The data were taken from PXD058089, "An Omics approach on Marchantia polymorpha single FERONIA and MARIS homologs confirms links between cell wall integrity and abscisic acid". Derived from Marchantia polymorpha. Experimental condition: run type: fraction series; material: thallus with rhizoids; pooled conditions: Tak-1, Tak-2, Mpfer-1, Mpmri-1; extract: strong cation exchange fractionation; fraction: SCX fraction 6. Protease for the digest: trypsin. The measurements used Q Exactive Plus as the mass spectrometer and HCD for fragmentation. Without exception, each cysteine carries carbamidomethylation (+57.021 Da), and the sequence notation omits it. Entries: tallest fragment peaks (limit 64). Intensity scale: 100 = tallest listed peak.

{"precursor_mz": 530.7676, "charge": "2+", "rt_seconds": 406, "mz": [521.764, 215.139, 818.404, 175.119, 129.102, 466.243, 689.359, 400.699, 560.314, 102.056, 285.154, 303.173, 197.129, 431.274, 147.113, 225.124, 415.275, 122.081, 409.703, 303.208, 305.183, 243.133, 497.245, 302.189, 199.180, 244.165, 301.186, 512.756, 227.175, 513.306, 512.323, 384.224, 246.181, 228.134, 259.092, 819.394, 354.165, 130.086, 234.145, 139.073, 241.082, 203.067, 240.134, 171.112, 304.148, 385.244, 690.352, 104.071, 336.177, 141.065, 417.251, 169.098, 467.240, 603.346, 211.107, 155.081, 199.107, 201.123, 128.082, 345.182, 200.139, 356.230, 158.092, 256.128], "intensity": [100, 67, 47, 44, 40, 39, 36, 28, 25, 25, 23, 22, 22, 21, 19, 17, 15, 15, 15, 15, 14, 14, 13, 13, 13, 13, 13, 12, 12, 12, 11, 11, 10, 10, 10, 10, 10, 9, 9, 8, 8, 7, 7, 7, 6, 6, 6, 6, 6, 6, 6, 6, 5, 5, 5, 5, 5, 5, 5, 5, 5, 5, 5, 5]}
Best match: ELEEEKQR
Confidence: 99%
Modifications: none | Calculated monoisotopic mass: 1059.5197 Da | Precursor error: +0.9 ppm | Bonds covered: 7 of 7 | Source protein: TATA element modulatory factor 1 TATA binding domain-containing protein (MARPO_0013s0180, A0A2R6XIP2) | Position in protein: 447-454 | Protein's organism: Marchantia polymorpha | Observed mass: 1059.521 Da | Stretches of unproven order: none
Annotation:
y1: 175.12
y2: 303.17
y3: 431.27
y4: 560.31
y5: 689.36
y5++: 345.18
y6: 818.40
y6++: 409.70
y7++: 466.24
b2: 243.13
y1-NH3: 158.09
y5-H2O++: 336.18
y6-H2O++: 400.70
b2-H2O: 225.12
b3-H2O: 354.17
a1: 102.06
a2: 215.14
p-H2O++: 521.76
internal EE-H2O: 241.08
internal EE: 259.09